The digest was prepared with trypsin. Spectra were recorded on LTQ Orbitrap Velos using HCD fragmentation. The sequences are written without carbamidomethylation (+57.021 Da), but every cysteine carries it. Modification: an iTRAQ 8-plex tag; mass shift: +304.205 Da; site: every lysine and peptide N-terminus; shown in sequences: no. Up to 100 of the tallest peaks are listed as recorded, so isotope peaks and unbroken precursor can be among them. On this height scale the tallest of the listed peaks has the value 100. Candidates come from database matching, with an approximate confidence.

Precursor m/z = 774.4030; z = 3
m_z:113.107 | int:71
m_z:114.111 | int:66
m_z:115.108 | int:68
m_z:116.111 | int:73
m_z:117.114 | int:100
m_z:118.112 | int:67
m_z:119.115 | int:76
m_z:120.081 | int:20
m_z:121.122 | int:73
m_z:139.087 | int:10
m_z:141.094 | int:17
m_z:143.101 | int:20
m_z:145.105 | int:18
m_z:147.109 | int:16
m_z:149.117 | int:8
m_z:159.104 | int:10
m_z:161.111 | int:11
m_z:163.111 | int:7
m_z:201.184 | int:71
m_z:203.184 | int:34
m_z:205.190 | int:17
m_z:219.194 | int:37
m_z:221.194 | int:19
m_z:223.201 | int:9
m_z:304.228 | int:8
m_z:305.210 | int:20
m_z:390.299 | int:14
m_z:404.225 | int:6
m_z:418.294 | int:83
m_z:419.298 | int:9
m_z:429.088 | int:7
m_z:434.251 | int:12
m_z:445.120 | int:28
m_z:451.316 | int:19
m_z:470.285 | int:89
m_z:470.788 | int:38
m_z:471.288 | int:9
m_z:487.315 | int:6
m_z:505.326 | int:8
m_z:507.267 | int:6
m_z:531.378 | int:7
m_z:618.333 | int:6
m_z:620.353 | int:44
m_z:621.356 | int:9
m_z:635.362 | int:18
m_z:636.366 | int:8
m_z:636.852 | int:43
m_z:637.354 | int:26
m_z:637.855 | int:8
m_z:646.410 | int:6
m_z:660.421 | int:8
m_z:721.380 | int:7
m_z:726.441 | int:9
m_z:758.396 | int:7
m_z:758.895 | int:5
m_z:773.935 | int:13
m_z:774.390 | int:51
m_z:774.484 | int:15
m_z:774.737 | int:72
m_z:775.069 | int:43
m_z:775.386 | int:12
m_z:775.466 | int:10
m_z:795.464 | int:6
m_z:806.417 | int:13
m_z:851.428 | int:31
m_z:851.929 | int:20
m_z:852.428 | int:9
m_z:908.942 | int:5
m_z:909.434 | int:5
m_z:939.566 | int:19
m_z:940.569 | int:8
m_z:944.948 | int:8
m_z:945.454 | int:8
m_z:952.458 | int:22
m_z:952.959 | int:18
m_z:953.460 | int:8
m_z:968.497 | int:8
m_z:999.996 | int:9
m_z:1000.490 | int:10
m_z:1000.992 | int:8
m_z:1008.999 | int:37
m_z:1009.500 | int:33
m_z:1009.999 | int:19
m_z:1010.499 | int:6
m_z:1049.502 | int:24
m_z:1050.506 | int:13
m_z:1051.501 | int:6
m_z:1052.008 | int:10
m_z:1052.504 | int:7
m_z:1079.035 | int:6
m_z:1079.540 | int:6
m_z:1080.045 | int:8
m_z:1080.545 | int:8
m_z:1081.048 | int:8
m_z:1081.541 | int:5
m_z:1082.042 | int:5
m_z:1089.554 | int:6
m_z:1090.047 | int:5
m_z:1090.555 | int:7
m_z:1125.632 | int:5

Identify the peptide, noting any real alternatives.
LSDGEQDFADGRFQK - 0.99

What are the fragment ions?
113.107 = reporter, 114.111 = reporter, 115.108 = reporter, 116.111 = reporter, 117.114 = reporter, 118.112 = reporter, 119.115 = reporter, 121.122 = reporter, 305.210 = cleaved tag, 390.299 = a1, 418.294 = b1, 419.298 = b1+i, 451.316 = y1, 470.285 = y5²⁺, 470.788 = y5²⁺+i, 471.288 = y5²⁺+2i, 487.315 = b2-H2O, 505.326 = b2, 620.353 = b3, 621.356 = b3+i, 636.852 = y8²⁺, 637.354 = y8²⁺+i, 637.855 = y8²⁺+2i, 726.441 = y3, 758.396 = y10²⁺, 758.895 = y10²⁺+i, 806.417 = b5, 851.428 = y12²⁺, 851.929 = y12²⁺+i, 852.428 = y12²⁺+2i, 908.942 = y13²⁺, 909.434 = y13²⁺+i, 939.566 = y5, 940.569 = y5+i, 952.458 = y14²⁺, 952.959 = y14²⁺+i, 953.460 = y14²⁺+2i, 1049.502 = b7, 1050.506 = b7+i, 1051.501 = b7+2i, 1052.504 = b7+3i, 1125.632 = y7